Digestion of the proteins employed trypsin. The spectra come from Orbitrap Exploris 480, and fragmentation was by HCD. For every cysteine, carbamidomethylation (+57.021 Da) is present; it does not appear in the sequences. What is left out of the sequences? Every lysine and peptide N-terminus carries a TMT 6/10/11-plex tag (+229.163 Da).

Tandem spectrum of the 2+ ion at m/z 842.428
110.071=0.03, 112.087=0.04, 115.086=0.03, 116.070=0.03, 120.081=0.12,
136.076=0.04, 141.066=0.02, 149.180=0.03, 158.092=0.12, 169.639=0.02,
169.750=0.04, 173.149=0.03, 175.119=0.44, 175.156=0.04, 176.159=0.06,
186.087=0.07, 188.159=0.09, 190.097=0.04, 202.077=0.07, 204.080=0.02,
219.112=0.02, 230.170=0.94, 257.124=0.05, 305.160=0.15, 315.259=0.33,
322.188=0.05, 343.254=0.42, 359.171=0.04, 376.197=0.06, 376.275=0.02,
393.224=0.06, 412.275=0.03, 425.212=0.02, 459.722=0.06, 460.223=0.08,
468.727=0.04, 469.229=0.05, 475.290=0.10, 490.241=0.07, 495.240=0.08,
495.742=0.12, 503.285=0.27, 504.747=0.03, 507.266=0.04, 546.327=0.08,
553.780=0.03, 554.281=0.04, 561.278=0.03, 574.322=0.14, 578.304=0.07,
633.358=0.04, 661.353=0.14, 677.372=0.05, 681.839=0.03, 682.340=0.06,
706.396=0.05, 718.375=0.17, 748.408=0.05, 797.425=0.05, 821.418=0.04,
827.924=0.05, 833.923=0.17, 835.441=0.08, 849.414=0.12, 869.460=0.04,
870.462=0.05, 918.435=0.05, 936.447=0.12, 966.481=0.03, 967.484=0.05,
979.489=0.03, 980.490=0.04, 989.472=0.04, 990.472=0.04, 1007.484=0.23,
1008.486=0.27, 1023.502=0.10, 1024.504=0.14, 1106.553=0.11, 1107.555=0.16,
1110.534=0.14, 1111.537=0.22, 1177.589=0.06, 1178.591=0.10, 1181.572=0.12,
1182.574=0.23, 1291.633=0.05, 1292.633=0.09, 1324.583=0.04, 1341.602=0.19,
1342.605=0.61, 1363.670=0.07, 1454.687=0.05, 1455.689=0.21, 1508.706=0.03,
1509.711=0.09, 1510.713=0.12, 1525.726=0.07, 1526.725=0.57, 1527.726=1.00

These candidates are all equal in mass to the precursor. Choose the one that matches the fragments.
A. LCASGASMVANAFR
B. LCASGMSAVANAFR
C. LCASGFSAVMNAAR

B, namely LCASGMSAVANAFR. The b and y ions that match come to 21 for A, 24 for B and 12 for C.

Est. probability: 99%
Annotation:
  112.087 R-NH3 immonium
  120.081 F immonium
  158.092 y1-NH3
  175.119 y1
  186.087 AN internal
  219.112 AF internal
  230.170 cleaved tag
  257.124 ANA internal
  305.160 y2-NH3
  315.259 a1
  322.188 y2
  343.254 b1
  376.197 y3-NH3
  393.224 y3
  475.290 a2
  490.241 y4-NH3
  503.285 b2
  507.266 y4
  546.327 a3
  561.278 y5-NH3
  574.322 b3
  578.304 y5
  633.358 a4
  661.353 b4
  677.372 y6
  718.375 b5
  748.408 y7
  821.418 a6
  835.441 y8
  849.414 b6
  918.435 b7-H2O
  936.447 b7
  966.481 y9
  979.489 a8
  989.472 b8-H2O
  990.472 b8-H2O isotope
  1007.484 b8
  1008.486 b8 isotope
  1023.502 y10
  1106.553 b9
  1110.534 y11
  1177.589 b10
  1181.572 y12
  1291.633 b11
  1324.583 y13-NH3
  1341.602 y13